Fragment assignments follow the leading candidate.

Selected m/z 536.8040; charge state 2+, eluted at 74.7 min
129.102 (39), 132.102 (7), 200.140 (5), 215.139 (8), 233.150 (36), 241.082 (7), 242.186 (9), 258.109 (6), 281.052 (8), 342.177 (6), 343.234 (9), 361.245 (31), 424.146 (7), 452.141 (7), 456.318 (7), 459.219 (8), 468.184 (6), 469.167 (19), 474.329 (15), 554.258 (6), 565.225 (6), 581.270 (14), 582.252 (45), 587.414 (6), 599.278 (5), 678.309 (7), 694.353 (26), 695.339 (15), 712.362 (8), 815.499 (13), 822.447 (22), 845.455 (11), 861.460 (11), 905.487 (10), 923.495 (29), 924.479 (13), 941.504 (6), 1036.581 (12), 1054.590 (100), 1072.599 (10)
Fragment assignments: [(132.10, "y1"), (233.15, "y2"), (361.25, "y3"), (474.33, "y4"), (587.41, "y5"), (815.50, "y7"), (258.11, "b2"), (599.28, "b5"), (712.36, "b6"), (941.50, "b8"), (215.14, "y2-18"), (343.23, "y3-18"), (456.32, "y4-18"), (241.08, "b2-17"), (468.18, "b4-18"), (469.17, "b4-17"), (581.27, "b5-18"), (582.25, "b5-17"), (694.35, "b6-18"), (695.34, "b6-17"), (822.45, "b7-18"), (923.50, "b8-18"), (924.48, "b8-17"), (1072.60, "parent"), (242.19, "internal LK"), (342.18, "internal NNL")]
Top candidate: QENNLLKTL (prob. 99%)
PTMs: none; Theoretical neutral mass: 1071.5924 Da; Precursor mass error: +1.0 ppm; Intensity explained: 62%; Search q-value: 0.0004; Organism: Homo sapiens; Order taken from the database: Q1-E2

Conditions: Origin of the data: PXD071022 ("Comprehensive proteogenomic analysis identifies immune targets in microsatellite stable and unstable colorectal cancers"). Taxonomy: Homo sapiens. The peptides were measured without protease digestion. Run on Orbitrap Ascend.